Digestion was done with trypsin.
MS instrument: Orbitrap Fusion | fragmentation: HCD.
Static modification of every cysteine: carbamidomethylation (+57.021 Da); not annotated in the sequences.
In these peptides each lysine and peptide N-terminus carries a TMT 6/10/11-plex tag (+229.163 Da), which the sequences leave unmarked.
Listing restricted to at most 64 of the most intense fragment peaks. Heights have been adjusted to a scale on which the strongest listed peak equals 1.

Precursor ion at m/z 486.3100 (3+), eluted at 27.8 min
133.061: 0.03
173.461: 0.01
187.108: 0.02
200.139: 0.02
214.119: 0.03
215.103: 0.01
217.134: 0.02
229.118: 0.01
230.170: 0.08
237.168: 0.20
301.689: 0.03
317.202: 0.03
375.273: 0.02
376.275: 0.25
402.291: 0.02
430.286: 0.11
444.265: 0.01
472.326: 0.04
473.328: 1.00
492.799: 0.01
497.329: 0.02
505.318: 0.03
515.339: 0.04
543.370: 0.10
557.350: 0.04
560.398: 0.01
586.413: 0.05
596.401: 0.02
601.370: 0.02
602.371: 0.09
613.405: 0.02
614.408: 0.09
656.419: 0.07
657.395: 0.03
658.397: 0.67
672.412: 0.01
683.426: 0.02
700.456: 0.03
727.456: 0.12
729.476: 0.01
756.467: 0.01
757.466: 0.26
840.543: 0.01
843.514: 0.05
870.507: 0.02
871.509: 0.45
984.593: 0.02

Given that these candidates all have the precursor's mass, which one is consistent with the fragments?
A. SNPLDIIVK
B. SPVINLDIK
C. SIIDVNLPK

Option C. The counts of b and y ions that match are 2 for A, 2 for B and 12 for C.

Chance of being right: 99%
Assignments: 473.328 (y2+), 658.397 (b4+), 871.509 (b6+), 757.466 (b5+), 376.275 (y1+), 237.168 (y2++), 430.286 (b2+), 543.370 (b3+), 230.170 (cleaved tag), 586.413 (y3+), 843.514 (a6+), 214.119 (internal-VN), 317.202 (b1+), 505.318 (y7-H2O++), 700.456 (y4+), 402.291 (a2+), 187.108 (internal-DV-CO), 984.593 (b7+), 683.426 (y4-NH3+), 215.103 (internal-DV), 229.118 (internal-ID)